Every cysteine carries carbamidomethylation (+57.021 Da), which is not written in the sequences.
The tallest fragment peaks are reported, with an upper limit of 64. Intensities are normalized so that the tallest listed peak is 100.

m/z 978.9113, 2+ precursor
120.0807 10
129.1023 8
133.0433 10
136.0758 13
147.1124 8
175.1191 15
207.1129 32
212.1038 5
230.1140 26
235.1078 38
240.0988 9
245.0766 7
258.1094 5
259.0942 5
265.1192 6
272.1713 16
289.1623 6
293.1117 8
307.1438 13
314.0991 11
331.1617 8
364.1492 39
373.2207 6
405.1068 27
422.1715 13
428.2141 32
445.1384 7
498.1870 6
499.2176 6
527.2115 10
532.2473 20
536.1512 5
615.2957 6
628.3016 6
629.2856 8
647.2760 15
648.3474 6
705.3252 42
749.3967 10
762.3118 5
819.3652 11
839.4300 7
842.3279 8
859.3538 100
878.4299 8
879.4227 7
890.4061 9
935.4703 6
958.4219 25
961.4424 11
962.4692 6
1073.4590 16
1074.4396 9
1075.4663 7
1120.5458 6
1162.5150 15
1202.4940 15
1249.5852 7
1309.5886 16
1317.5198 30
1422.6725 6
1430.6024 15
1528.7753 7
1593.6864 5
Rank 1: SFEYLDEDVPDDNENR (99%)
PTMs: none | Measured neutral mass: 1955.808 Da
Fragment assignments: 175.1191 = y1+, 289.1623 = y2+, 532.2473 = y4+, 647.2760 = y5+, 859.3538 = y7+, 958.4219 = y8+, 1073.4590 = y9+, 1202.4940 = y10+, 1317.5198 = y11+, 1430.6024 = y12+, 235.1078 = b2+, 364.1492 = b3+, 527.2115 = b4+, 842.3279 = y7-NH3+, 207.1129 = a2+, 499.2176 = a4+, 245.0766 = int. DE, 265.1192 = int. EY-CO, 293.1117 = int. EY, 120.0807 = imm(F), 136.0758 = imm(Y)

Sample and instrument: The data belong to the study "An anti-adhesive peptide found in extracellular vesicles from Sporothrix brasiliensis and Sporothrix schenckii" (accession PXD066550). Sample organism: Sporothrix sp. Digestion protease: trypsin. Precursors were fragmented using HCD; instrument: Orbitrap Exploris 480.